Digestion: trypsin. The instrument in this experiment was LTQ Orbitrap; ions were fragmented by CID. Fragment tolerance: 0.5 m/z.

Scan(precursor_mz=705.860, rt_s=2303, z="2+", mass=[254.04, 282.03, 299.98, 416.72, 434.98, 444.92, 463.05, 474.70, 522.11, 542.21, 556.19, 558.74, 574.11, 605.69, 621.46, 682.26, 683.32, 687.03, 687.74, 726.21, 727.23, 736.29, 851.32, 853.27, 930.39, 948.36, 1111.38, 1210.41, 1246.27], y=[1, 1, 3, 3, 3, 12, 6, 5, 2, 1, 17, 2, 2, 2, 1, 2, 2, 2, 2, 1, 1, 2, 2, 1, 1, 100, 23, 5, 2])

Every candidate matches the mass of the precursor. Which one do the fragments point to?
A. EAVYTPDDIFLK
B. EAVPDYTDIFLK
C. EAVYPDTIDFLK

Option C.

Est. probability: 0.99
Ion assignments: y8 (948.36) | y9 (1111.38) | y9(2+) (556.19) | b4-H2O (444.92) | b4 (463.05) | y10 (1210.41) | y8(2+) (474.70) | b3 (299.98) | a4 (434.98) | y4 (522.11) | b3-H2O (282.03)